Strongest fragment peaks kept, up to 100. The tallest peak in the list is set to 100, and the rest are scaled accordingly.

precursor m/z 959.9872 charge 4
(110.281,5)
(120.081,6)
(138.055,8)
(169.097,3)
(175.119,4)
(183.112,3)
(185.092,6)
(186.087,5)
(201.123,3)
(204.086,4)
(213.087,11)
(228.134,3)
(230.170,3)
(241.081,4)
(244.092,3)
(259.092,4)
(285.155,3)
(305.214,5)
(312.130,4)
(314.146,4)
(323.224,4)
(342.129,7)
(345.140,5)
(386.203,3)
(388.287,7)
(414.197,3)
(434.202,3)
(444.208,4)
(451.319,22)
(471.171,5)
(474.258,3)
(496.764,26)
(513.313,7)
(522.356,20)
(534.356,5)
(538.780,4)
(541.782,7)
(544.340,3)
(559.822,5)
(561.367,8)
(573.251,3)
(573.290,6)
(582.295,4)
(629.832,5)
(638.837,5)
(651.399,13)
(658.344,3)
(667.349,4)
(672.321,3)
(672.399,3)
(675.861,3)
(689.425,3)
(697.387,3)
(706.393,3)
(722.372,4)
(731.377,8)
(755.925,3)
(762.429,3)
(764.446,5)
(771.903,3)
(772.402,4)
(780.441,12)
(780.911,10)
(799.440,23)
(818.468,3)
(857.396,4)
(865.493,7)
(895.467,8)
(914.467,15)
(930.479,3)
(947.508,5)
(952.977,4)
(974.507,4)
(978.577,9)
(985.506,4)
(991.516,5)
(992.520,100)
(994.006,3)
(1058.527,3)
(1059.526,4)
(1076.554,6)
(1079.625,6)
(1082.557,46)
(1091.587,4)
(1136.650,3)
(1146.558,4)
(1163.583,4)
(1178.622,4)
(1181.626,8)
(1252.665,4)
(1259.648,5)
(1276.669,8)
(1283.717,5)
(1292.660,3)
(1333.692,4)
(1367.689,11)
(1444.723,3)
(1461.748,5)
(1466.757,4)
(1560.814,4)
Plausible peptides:
* QK(+304.21)QEEESLGQVTDQVEVNAQNSVPDEEAK(+304.21)	99%
Modified residues: a TMTpro tag on K2 and a TMTpro tag on K29
Molecular formula: C148[13C]14H264N40[15N]4O62
Share of listed intensity explained: 64%
From protein: Caldesmon (CALD1, Q05682)
Position in protein: 52-80
Taxon: Homo sapiens
Neutral mass: 3835.920 Da
Interpreted peaks: 451.319 y1 +K(+304.21) | 522.356 y2 +A | 651.399 y3 +E | 780.441 y4 +E | 895.467 y5 +D | 992.520 y6 +P | 496.764 y6++ | 1091.587 y7 +V | 1178.622 y8 +S | 1292.660 y9 +N | 561.367 b2 +QK(+304.21) | 689.425 b3 +Q | 818.468 b4 +E | 947.508 b5 +E | 474.258 b5++ | 1076.554 b6 +E | 538.780 b6++ | 1163.583 b7 +S | 582.295 b7++ | 1276.669 b8 +L | 638.837 b8++ | 1333.692 b9 +G | 667.349 b9++ | 1461.748 b10 +Q | 731.377 b10++ | 1560.814 b11 +V | 780.911 b11++ | 952.977 b14++ +TDQ | 762.429 y4-H2O | 974.507 y6-H2O | 544.340 b2-NH3 | 672.399 b3-NH3 | 930.479 b5-NH3 | 1059.526 b6-NH3 | 1146.558 b7-NH3 | 573.290 b7-H2O++ | 1259.648 b8-NH3 | 629.832 b8-H2O++ | 658.344 b9-H2O++ | 1444.723 b10-NH3 | 722.372 b10-H2O++ | 771.903 b11-H2O++ | 772.402 b11-NH3++ | 994.006 b15-NH3++ | 183.112 int. SL-H2O | 185.092 int. PD-CO | 186.087 int. GQ | 201.123 int. SL | 213.087 int. PD | 228.134 int. QV | 241.081 int. EE-H2O | 244.092 int. DQ | 259.092 int. EE | 285.155 int. GQV | 314.146 int. NAQ | 342.129 int. PDE | 345.140 int. TDQ | 386.203 int. SLGQ | 414.197 int. EVNA | 444.208 int. QVTD | 471.171 int. PDEE | 305.214 whole tag

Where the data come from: Origin (species): Homo sapiens. The protease here was trypsin. Precursors were fragmented using HCD; instrument: Orbitrap Exploris 480.